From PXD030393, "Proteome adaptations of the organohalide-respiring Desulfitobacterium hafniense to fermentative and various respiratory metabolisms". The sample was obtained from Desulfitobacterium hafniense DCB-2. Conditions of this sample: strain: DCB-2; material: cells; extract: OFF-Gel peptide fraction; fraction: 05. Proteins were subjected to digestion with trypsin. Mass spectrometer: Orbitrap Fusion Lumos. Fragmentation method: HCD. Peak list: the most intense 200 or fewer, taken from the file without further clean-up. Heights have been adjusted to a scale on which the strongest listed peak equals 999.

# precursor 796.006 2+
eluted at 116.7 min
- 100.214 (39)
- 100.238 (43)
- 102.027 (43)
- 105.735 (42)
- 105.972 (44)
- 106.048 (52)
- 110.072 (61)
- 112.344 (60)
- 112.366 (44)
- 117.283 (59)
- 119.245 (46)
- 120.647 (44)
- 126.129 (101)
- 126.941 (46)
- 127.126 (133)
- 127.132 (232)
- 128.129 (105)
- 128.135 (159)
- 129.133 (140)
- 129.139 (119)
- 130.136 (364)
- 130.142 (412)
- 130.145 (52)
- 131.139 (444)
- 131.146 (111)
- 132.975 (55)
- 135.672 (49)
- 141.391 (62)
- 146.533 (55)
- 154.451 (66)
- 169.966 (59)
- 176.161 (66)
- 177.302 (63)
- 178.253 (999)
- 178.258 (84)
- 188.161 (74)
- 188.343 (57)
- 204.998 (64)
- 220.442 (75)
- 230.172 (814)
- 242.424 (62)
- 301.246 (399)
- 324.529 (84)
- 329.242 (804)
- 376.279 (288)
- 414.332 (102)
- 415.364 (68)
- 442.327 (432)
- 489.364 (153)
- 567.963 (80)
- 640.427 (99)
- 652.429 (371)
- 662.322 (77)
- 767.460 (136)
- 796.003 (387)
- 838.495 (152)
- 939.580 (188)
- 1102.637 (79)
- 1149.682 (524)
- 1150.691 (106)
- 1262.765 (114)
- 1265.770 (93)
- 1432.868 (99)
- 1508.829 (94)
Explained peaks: 376.279 y1 +K(tmt), 489.364 y2 +L, 652.429 y3 +Y, 767.460 y4 +D, 838.495 y5 +A, 1149.682 y8 +PTL, 1262.765 y9 +L, 329.242 b1 +(tmt)-V, 442.327 b2 +L, 640.427 b4 +PT, 939.580 b7 +LAD, 1102.637 b8 +Y, 301.246 a1, 414.332 a2, 796.003 p 2+, 230.172 intact tag, 126.129 reporter ion, 127.126 reporter ion, 127.132 reporter ion, 128.129 reporter ion, 128.135 reporter ion, 129.133 reporter ion, 129.139 reporter ion, 130.136 reporter ion, 130.142 reporter ion, 130.145 reporter ion, 131.139 reporter ion, 131.146 reporter ion, 1150.691 y8 M+1
ID: (tmt)-VLPTLADYLK(tmt), 99%
Mods: a TMT 6/10/11-plex tag on the N-terminus and a TMT 6/10/11-plex tag on K10
Elemental formula: C70[13C]8H129N13[15N]2O19
Matched intensity: 71%
Bonds covered: 8 of 9
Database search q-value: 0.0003
Source protein: Formate dehydrogenase, alpha subunit (Dhaf_4271, B8FUK6)
Organism: Desulfitobacterium hafniense
Residues the ladder does not order: P3-T4